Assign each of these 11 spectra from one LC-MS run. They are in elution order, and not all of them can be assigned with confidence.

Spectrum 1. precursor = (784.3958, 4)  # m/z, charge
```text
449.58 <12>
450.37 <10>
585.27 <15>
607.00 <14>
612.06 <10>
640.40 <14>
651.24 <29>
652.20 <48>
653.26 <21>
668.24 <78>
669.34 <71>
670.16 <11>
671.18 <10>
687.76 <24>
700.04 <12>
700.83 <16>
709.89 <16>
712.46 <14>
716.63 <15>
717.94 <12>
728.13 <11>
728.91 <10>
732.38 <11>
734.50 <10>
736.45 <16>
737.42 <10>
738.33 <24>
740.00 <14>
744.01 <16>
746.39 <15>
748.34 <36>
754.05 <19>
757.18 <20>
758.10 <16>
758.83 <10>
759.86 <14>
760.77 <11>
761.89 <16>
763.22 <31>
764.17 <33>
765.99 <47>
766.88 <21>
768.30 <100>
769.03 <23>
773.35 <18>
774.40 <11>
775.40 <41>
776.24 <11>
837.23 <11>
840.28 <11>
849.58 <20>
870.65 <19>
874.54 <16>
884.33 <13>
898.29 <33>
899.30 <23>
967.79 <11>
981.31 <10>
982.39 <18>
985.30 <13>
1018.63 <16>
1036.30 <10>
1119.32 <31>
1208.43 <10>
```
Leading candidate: ALSDHHVYLEGTLLKPNM[Oxidation]VTPGHAC[Carbamidomethyl]TQK isolated at M+1
Match probability: 0.90
Not ruled out: none
Theoretical neutral mass: 3132.5485 Da
Annotation: 898.29 is y8+ | 849.58 is y15++ | 985.30 is y18++ | 612.06 is b11++ | 775.40 is b14++ | 1018.63 is b18++ or b9-H2O+ | 899.30 is y8+ 13C

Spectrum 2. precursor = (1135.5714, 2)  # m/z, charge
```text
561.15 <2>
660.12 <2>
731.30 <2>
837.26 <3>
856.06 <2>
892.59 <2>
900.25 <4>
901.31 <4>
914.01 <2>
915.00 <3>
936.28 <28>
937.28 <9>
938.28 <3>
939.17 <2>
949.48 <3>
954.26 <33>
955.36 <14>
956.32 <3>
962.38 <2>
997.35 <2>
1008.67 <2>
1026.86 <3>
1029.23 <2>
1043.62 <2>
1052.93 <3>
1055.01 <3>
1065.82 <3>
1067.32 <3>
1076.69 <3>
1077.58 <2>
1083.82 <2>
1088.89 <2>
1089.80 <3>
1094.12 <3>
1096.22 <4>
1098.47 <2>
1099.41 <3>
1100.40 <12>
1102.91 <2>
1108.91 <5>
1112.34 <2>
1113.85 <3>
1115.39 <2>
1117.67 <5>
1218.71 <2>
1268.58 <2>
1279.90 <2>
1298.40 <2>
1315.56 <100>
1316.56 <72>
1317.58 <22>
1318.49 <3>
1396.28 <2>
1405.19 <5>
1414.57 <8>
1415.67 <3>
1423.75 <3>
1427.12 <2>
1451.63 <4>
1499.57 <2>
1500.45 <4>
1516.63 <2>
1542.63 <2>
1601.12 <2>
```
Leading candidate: LYTEGYQVPPGATYTAIEAPK isolated at M+1
Match probability: 0.60
Not ruled out: none of these, probability 0.40
Annotation: 1315.56 is y13+ | 1414.57 is y14+ | 1542.63 is y15+ | 954.26 is b8+ | 837.26 is b7-H2O+ | 936.28 is b8-H2O+ | 955.36 is b8+ 13C | 1316.56 is y13+ 13C | 1415.67 is y14+ 13C

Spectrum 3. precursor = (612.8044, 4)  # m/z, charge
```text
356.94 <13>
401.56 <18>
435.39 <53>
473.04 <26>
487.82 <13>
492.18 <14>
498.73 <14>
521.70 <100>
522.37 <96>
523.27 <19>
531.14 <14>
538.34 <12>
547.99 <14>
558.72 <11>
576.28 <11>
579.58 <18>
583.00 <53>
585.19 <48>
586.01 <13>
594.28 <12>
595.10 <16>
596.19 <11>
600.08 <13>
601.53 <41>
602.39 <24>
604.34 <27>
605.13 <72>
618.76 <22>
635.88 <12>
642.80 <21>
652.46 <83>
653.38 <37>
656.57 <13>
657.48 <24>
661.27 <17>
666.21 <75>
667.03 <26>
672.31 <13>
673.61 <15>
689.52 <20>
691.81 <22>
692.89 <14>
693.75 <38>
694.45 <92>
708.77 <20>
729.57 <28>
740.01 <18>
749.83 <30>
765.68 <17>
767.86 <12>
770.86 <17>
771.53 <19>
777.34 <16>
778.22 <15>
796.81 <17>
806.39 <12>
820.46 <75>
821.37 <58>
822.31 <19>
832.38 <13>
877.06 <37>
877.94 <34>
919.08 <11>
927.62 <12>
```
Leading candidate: unidentified

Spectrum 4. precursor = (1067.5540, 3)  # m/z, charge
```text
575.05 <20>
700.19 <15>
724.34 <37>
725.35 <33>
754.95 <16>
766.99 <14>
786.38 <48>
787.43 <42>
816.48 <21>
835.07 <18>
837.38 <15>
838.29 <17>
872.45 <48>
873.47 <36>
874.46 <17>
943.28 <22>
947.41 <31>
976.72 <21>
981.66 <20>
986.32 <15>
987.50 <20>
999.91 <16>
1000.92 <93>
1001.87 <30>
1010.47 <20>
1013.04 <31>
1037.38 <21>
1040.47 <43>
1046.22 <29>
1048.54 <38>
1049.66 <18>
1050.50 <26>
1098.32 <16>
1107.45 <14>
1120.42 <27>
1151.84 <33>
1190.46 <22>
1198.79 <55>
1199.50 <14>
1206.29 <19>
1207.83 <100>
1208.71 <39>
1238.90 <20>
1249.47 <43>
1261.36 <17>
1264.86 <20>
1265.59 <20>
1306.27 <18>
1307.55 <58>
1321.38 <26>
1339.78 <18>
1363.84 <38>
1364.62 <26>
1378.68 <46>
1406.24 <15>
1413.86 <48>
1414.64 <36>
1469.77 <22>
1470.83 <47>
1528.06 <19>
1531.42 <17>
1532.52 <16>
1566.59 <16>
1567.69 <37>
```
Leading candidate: RTVPPAVTGVTFLSGGQSEEEASINLN[Deamidated]AINK
Match probability: 0.55
Not ruled out: RTVPPAVTGVTFLSGGQSEEEASIN[Deamidated]LNAINK, probability 0.20; RTVPPAVTGVTFLSGGQSEEEASINLNAIN[Deamidated]K, probability 0.05; none of these, probability 0.20
Annotation, taking the likeliest candidate: 987.50 is y9+ | 766.99 is y14++ | 1190.46 is y23++ | 1339.78 is b13+ | 835.07 is b17++ | 943.28 is b19++ | 1107.45 is b22++ | 1207.83 is b24++ | 1264.86 is b25++ | 1321.38 is b26++ | 1378.68 is b27++ | 1470.83 is b29++ | 1528.06 is b30++ | 1198.79 is b24-H2O++ or a12+

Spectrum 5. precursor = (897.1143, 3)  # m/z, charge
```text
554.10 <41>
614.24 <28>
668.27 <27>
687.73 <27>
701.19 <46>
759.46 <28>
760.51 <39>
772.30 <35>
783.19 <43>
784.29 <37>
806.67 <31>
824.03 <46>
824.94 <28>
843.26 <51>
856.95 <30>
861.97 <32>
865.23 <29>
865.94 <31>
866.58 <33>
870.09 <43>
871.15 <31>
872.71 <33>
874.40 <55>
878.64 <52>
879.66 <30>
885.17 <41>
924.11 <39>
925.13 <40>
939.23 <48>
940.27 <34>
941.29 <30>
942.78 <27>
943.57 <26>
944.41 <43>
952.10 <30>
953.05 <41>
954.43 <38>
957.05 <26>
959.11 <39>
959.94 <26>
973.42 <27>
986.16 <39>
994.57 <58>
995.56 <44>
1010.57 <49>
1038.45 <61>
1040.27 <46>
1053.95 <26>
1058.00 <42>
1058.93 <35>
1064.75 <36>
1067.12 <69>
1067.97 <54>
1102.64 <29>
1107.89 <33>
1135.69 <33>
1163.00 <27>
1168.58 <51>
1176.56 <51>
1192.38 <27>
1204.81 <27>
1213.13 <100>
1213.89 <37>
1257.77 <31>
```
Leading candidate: TAIQAAGYPDKVVIGM[Oxidation]DVAASEFYR isolated at M+1
Match probability: 0.85
Not ruled out: TAIQ[Deamidated]AAGYPDKVVIGM[Oxidation]DVAASEFYR, probability 0.05
Theoretical neutral mass: 2687.3265 Da
Annotation, taking the likeliest candidate: 614.24 is y4+ | 701.19 is y5+ | 772.30 is y6+ | 843.26 is y7+ | 687.73 is y12++ | 957.05 is y17++ | 1067.12 is y19++ | 874.40 is b17++ | 959.11 is b19++ | 994.57 is b20++ | 1176.56 is b23++ | 1257.77 is b24++ | 865.23 is b17-H2O++ | 759.46 is b8-NH3+ or y21+++ | 1038.45 is y18++ or b21++ | 1102.64 is y20++ or b22++

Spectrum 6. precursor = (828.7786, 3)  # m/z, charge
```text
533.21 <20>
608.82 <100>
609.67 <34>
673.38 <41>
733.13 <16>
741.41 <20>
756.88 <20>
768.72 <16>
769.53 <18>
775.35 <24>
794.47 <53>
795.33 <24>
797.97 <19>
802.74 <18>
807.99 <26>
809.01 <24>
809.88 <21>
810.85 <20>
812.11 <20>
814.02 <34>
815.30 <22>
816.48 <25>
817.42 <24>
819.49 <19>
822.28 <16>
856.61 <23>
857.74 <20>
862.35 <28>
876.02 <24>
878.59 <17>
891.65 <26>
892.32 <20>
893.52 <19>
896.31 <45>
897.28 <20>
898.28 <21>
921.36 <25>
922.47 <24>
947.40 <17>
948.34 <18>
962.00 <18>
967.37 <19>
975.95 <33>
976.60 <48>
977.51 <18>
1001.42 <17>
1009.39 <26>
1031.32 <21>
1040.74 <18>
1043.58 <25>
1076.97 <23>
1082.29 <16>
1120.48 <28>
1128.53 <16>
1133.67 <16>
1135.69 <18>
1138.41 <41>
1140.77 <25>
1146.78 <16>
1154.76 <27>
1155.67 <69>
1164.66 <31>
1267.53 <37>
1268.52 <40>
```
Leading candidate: RANLLQAEIEELRATLEQTER isolated at M+1
Match probability: 0.35
Not ruled out: RAN[Deamidated]LLQAEIEELRATLEQTER, probability 0.35; RANLLQ[Deamidated]AEIEELRATLEQTER, probability 0.15
Annotation, taking the likeliest candidate: 533.21 is y4+ | 775.35 is y6+ | 947.40 is y8+ | 608.82 is y10++ | 673.38 is y11++ | 794.47 is y13++ | 1128.53 is y19++ | 896.31 is b8+ | 1009.39 is b9+ | 1138.41 is b10+ | 1267.53 is b11+ | 768.72 is b13++ | 975.95 is b17++ | 897.28 is b8+ 13C

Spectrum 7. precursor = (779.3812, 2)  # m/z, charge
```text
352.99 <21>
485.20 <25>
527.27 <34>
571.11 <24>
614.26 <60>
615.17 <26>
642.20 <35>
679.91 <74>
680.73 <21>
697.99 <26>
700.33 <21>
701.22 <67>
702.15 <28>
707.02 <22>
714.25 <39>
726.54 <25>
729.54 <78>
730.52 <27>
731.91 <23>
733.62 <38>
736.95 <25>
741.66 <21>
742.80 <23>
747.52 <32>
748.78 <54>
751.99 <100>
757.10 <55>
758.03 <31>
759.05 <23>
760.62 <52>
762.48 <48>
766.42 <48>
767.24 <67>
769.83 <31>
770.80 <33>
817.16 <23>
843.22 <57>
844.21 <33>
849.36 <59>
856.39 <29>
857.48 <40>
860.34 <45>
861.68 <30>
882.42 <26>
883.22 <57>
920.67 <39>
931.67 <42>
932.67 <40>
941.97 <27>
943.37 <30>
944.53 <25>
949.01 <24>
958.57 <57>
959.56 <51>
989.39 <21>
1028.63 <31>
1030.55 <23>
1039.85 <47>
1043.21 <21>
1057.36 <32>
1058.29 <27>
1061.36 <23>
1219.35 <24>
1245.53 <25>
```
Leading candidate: VVIGMDVAASEFYR isolated at M+1
Match probability: 0.90
Not ruled out: none
Theoretical neutral mass: 1555.7705 Da
Annotation: 485.20 is y3+ | 614.26 is y4+ | 701.22 is y5+ | 843.22 is y7+ | 1057.36 is y9+ | 1245.53 is y11+ | 679.91 is y12++ | 729.54 is y13++ | 714.25 is b7+ | 856.39 is b9+ | 943.37 is b10+ | 1219.35 is b12+ | 769.83 is parent-H2O++ | 702.15 is y5+ 13C | 844.21 is y7+ 13C | 1058.29 is y9+ 13C

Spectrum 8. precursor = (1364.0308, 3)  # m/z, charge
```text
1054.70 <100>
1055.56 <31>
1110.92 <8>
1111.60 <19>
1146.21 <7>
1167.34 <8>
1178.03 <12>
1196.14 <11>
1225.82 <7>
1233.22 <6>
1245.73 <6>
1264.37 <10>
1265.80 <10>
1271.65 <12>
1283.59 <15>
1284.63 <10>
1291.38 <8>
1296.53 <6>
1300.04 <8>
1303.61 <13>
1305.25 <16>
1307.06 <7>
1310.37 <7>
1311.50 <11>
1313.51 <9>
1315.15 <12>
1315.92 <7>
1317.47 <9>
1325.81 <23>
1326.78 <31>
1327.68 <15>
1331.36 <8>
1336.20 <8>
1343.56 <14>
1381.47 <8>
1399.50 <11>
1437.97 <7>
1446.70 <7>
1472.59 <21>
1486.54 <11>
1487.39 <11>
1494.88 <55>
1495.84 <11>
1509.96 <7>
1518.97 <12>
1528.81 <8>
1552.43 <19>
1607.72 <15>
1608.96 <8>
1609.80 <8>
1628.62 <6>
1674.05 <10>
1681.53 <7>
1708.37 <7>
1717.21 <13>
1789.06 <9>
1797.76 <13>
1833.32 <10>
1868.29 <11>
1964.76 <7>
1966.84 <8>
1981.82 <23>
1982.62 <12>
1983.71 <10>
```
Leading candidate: LQIAAC[Carbamidomethyl]SNQDPLQGTTGLIPLLGIDVWEHAYYLQYK isolated at M+1
Match probability: 0.45
Not ruled out: LQIAAC[Carbamidomethyl]SN[Deamidated]QDPLQGTTGLIPLLGIDVWEHAYYLQYK, probability 0.20; LQIAAC[Carbamidomethyl]SNQ[Deamidated]DPLQGTTGLIPLLGIDVWEHAYYLQYK, probability 0.15; LQIAAC[Carbamidomethyl]SNQDPLQ[Deamidated]GTTGLIPLLGIDVWEHAYYLQYK, probability 0.10; none of these, probability 0.10
Annotation, taking the likeliest candidate: 1054.70 is y17++ | 1196.14 is y20++ | 1325.81 is y23++ | 1494.88 is y26++ | 1552.43 is y27++ | 1717.21 is y30++ | 1868.29 is y33++ | 1245.73 is y33+++ | 1311.50 is b12+ | 1981.82 is b19+ | 1336.20 is b26-H2O++ | 1283.59 is y34+++ or a12+ | 1982.62 is b19+ 13C

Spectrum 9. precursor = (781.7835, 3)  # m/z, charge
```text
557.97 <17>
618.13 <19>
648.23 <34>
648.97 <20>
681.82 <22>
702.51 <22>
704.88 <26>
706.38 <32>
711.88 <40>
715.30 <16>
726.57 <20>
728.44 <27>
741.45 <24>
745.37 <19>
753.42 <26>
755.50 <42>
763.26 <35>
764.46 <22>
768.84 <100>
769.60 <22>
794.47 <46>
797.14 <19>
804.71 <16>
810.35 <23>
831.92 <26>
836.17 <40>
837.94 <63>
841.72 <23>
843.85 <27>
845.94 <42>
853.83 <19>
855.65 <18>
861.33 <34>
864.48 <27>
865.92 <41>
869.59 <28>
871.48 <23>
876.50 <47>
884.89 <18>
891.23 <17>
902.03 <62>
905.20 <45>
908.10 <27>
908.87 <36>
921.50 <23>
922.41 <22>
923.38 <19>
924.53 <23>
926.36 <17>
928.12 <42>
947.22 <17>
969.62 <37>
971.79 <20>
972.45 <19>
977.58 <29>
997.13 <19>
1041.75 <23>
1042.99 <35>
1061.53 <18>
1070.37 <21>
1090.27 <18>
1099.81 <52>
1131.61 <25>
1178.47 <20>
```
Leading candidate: VTLTLPVLNAAQSIIFVATGEGK isolated at M+1
Match probability: 0.30
Not ruled out: none of these, probability 0.70
Annotation: 921.50 is y9+ | 753.42 is y15++ | 908.10 is y18++ | 711.88 is b14++ | 841.72 is b16++ | 891.23 is b17++ | 1070.37 is b21++

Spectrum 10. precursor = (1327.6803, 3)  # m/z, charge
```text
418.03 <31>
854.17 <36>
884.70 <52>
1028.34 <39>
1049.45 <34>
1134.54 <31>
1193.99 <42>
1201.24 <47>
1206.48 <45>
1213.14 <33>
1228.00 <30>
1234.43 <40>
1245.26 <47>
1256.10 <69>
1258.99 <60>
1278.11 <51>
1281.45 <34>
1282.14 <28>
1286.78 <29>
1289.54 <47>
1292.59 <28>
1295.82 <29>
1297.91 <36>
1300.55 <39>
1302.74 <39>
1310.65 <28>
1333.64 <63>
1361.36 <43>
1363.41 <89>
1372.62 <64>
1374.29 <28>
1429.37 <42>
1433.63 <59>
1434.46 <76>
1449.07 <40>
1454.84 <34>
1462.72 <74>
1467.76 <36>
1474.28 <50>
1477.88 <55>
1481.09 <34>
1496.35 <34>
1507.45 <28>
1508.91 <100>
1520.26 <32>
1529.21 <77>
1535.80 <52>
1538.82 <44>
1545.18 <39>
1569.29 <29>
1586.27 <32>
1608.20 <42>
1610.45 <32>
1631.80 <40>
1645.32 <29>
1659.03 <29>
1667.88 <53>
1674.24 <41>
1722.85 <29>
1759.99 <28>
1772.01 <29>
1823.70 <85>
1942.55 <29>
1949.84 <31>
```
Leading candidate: VFQSNANYAENFIQSIVSTVEPALRQEATLVVGGDGR isolated at M+1
Match probability: 0.20
Not ruled out: VFQSNANYAENFIQSIVSTVEPALRQ[Deamidated]EATLVVGGDGR, probability 0.10; VFQSNANYAEN[Deamidated]FIQSIVSTVEPALRQEATLVVGGDGR, probability 0.10; none of these, probability 0.60
Annotation, taking the likeliest candidate: 884.70 is y17++ | 1028.34 is y20++ | 1134.54 is y22++ | 1529.21 is y29++ | 1610.45 is y30++ | 1759.99 is y33++ | 1256.10 is b23++

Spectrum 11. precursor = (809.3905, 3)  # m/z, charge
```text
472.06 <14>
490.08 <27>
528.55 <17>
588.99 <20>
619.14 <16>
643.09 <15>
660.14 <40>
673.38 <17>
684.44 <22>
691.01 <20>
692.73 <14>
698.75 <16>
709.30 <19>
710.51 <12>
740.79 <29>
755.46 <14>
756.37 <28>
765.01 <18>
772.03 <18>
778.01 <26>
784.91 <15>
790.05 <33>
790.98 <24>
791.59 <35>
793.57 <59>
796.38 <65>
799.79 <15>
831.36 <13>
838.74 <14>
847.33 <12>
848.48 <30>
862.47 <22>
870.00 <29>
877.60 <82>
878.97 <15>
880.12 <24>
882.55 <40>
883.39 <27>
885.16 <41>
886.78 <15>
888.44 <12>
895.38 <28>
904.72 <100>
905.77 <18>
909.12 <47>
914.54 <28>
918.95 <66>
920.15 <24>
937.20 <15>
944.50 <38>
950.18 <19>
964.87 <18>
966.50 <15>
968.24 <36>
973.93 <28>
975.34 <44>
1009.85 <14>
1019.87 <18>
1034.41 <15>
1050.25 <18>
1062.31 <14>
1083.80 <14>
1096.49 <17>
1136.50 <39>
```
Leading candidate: unidentified

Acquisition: The protease here was trypsin. These are CID spectra. Fragment masses are of low resolution, good to about 0.5 m/z.